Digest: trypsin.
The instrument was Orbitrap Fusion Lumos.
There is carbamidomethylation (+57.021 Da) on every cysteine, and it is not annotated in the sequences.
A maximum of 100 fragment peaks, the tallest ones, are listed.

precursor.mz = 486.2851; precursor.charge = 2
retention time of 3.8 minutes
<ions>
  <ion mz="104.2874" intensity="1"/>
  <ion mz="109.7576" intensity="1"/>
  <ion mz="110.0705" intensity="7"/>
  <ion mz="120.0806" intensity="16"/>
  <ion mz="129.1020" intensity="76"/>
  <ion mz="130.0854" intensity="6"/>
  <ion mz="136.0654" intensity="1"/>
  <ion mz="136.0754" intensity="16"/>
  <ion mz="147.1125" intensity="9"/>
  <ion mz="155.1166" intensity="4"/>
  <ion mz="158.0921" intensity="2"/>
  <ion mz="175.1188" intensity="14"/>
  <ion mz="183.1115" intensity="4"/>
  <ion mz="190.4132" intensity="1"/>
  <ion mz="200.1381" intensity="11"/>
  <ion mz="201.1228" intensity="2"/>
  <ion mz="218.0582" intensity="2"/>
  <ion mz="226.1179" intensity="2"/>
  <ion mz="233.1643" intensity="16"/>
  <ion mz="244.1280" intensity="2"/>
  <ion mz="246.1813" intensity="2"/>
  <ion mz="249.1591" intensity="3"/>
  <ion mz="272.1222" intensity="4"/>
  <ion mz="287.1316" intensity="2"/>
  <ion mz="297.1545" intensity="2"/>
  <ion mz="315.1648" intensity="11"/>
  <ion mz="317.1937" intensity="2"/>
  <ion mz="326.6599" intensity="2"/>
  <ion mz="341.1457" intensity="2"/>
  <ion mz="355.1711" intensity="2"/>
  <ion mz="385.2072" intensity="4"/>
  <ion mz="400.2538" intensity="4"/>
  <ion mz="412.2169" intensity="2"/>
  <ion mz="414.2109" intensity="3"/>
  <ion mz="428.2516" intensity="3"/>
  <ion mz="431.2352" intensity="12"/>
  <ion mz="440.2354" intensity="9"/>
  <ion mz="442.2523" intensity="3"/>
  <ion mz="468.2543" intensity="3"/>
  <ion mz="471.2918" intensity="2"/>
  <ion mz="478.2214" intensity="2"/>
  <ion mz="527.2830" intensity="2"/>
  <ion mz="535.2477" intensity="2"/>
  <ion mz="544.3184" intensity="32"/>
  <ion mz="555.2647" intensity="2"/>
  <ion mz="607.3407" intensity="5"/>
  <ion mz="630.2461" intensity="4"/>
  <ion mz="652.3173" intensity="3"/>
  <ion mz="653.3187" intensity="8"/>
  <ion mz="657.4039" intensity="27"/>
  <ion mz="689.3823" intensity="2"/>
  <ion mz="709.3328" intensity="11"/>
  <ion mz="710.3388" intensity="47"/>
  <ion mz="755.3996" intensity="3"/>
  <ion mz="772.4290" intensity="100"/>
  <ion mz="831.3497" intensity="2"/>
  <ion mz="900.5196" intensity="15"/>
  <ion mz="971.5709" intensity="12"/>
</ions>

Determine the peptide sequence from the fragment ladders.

A precursor at m/z 486.2851 with charge 2+ means a neutral mass of 970.556 Da.

y-ion series, C-terminus onward, starting at 19.018 (water plus a proton):
y1 175.1188: +156.1010 = R
y3 317.1937: +142.0749 = a gap consistent with A + A
y4 431.2352: +114.0415 = N
y5 544.3184: +113.0832 = L/I
y6 657.4039: +113.0855 = L/I
y7 772.4290: +115.0251 = D
y8 900.5196: +128.0906 = K
Spacing between the final y ion and MH+: 71.04 = A

Starting from a proton (1.007), the b series reads from the N-terminus:
b2 200.1381: +199.1308 = a gap that fits A + K (order open)
b3 315.1648: +115.0267 = D
b4 428.2516: +113.0868 = L/I

From these steps alone: AKDLLN[142.0749 Da]R. L = Leu or Ile.

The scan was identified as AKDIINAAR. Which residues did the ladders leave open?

142.0749: AA, 142.074 by calculation
The peptide's calculated mass is 970.556 Da.

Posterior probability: 0.99
Peak labels: 772.4290 -> y7+, 544.3184 -> y5+, 657.4039 -> y6+, 900.5196 -> y8+, 175.1188 -> y1+, 431.2352 -> y4+, 315.1648 -> b3+, 200.1381 -> b2+, 183.1115 -> b2-NH3+, 400.2538 -> a4+, 414.2109 -> y4-NH3+, 428.2516 -> b4+, 442.2523 -> y8-NH3++, 755.3996 -> y7-NH3+, 317.1937 -> y3+, 244.1280 -> KD internal, 297.1545 -> b3-H2O+, 158.0921 -> y1-NH3+